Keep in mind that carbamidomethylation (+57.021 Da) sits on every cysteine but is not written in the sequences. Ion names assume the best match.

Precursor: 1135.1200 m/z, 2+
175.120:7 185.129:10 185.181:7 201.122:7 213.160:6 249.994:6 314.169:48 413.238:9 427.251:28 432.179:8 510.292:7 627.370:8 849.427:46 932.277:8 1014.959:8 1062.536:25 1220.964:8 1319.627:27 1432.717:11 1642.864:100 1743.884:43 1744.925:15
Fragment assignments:
* 175.120 = y1 +R
* 849.427 = y7
* 1062.536 = y10 +GGV
* 1319.627 = y12 +QE
* 1432.717 = y13 +L
* 1642.864 = y15 +PI
* 1743.884 = y16 +T
* 185.129 = b2 +LA
* 314.169 = b3 +E
* 427.251 = b4 +L
* 627.370 = b6 +VT
* 201.122 = int VT
* 213.160 = int LV
* 413.238 = int AELV
Possible identities:
* LAELVTPILQEGGVPMGELFR: very high
Modifications: none; Elemental formula: C103H169N25O30S; Calculated monoisotopic mass: 2268.2188 Da; Share of listed intensity explained: 85%; From protein: Eukaryotic translation initiation factor 4 gamma 1 (EIF4G1, Q04637); Position in protein: 1340-1360; Protein's organism: Homo sapiens; Order not shown by the fragments: L1-A2, P7-I8, Q10-E11, G12-V14, P15-F20

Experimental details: The sample comes from Homo sapiens. Experimental condition: material: cultured cells; medium: RPMI 1640 with 10% fetal calf serum. Fragmentation was carried out by HCD.